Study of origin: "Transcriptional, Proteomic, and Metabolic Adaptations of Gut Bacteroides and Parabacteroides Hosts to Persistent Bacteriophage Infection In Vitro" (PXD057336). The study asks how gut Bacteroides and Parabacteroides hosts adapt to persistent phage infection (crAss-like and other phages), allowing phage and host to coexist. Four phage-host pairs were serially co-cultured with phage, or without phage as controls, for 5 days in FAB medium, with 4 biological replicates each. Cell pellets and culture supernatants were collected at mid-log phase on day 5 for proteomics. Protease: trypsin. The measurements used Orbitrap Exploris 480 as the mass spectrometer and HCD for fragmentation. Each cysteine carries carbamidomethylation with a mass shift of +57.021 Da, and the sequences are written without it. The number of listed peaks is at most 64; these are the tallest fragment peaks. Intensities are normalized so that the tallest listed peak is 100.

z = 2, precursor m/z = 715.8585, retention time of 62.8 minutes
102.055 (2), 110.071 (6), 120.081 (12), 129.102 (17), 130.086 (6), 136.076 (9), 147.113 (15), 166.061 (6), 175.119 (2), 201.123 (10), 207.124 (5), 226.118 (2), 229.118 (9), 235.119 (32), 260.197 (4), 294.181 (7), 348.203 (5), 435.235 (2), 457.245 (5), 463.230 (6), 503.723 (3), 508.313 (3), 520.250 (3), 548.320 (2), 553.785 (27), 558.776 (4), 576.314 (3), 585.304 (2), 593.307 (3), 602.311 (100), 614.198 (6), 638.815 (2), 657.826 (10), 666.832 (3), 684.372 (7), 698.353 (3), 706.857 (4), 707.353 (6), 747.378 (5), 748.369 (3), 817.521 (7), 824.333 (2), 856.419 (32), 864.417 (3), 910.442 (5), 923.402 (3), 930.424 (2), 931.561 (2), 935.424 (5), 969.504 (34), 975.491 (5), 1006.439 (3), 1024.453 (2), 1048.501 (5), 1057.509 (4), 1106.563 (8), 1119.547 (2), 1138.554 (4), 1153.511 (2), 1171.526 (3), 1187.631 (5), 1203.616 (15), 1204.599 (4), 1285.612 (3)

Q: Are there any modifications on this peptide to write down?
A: No.

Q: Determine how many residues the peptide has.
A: The peptide has 12 residues.

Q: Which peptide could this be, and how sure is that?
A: CSDHNPIVTFIK
How sure: 99%
Alternatives: none

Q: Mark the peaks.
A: [(110.07, "immonium H"), (120.08, "immonium F"), (129.10, "y1-H2O+"), (130.09, "y1-NH3+"), (147.11, "y1+"), (260.20, "y2+"), (503.72, "b9-H2O++"), (508.31, "y4+"), (614.20, "b5+"), (706.86, "precursor-H2O++"), (707.35, "precursor-H2O++ isotope"), (817.52, "y7+"), (824.33, "b7+"), (923.40, "b8+"), (931.56, "y8+"), (1006.44, "b9-H2O+"), (1024.45, "b9+"), (1153.51, "b10-H2O+"), (1171.53, "b10+")]

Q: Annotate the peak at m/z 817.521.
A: Peak at m/z 817.521, assigned y7+: the last 7 residues (PIVTFIK), charge 1+.

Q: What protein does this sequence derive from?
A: Endonuclease/exonuclease/phosphatase domain-containing protein (DWZ95_23820, A0A415MTR1, Bacteroides intestinalis), residues 421 to 432; the same sequence is also encoded elsewhere (other genes: 6).